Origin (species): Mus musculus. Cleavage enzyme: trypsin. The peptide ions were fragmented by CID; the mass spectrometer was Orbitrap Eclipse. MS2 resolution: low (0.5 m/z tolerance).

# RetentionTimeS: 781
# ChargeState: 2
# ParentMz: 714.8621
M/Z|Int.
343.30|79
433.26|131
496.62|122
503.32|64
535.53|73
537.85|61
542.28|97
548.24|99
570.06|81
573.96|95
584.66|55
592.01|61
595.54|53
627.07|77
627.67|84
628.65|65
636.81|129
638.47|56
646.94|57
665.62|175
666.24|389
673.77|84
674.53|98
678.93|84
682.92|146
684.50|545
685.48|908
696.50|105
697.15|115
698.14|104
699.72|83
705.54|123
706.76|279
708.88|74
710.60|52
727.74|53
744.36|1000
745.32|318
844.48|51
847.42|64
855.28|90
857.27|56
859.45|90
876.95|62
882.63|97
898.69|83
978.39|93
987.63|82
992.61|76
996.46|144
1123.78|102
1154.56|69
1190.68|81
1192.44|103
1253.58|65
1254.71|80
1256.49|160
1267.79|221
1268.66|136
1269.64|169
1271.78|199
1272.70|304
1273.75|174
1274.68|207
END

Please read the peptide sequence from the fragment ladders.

A neutral mass of 1427.710 Da follows from the precursor at m/z 714.8621 with charge 2+.

y ladder as read from the C-terminus, with water plus a proton (19.018) as the base:
y 744.36: +725.34 = an open gap
y 859.45: +115.09 = D
y 996.46: +137.01 = H
Beyond the last y ion, up to the whole peptide (MH+): 432.26 = Q with the terminal +304.21

From the N-terminus, the b series, with one proton (1.007) as its origin:
b1 433.26: +432.25 = Q with the terminal +304.21
b3 685.48: +252.22 = a gap (could be D + H, in either order)
b5 855.28: +169.80 = a gap (could be A + V, or G + L/I, in either order)
b6 992.61: +137.33 = H
b8 1254.71: +262.10 = a gap (could be D + F, or D + M(+15.99), or M + M, or V + Y, in either order)
Step from the final b ion to the whole peptide (MH+ - H2O): 156.00 = R

Sequence with mass gaps: [+304.2071]-QHD{169.80}H{262.10}R.

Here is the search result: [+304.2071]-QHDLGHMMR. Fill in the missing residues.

The gap of 169.80 is LG, calculated 170.106.
The gap of 262.10 is MM, calculated 262.081.
Its calculated mass is 1427.709 Da, and the precursor gives 1427.710.

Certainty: 99%
Fragment matches: y6+ 744.36; y7+ 859.45; y8+ 996.46; b1+ 433.26; b3+ 685.48; b5+ 855.28; b6+ 992.61; b8+ 1254.71; y8-H2O+ 978.39; a2+ 542.28; y6+ isotope 745.32